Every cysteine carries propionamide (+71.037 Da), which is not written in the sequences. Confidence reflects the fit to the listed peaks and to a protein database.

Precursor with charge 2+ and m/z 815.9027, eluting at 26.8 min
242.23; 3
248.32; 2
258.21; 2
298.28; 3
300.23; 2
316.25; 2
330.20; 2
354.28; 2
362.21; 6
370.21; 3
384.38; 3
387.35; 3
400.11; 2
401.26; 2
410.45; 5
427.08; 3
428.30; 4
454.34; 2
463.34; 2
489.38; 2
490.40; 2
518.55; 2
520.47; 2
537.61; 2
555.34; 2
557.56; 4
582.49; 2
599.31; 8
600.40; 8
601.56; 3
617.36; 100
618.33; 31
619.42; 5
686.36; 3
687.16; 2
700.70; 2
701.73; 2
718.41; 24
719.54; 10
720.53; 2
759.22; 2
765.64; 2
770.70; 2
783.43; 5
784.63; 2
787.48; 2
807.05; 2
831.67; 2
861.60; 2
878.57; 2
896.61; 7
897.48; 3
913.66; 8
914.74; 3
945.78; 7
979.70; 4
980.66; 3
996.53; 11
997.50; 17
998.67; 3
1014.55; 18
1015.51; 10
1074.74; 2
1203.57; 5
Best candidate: GEIQEENLTPGTNTK, probability 99%
Mods: none
Bond coverage: 10 of 14
Taxon: Mus musculus
Neutral mass: 1629.791 Da
Residues the ladder does not order: G1-I3, N7-L8, T14-K15
Identified fragments: 248.32 = y2; 300.23 = b3; 362.21 = y3; 428.30 = b4; 463.34 = y4; 520.47 = y5; 599.31 = y6-18; 617.36 = y6; 618.33 = y6 iso1; 686.36 = b6; 718.41 = y7; 719.54 = y7 iso1; 783.43 = b7-17; 784.63 = b7-17 iso1; 996.53 = b9-18; 997.50 = b9-17; 998.67 = b9-17 iso1; 1014.55 = b9; 1015.51 = b9 iso1; 1074.74 = y10; 1203.57 = y11

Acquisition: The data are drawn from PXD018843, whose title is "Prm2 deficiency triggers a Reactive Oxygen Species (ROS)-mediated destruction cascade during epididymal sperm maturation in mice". Sampled organism(s): Mus musculus. enzyme=trypsin. Acquired on LTQ Orbitrap Elite with CID. MS2 resolution: low (0.5 m/z tolerance).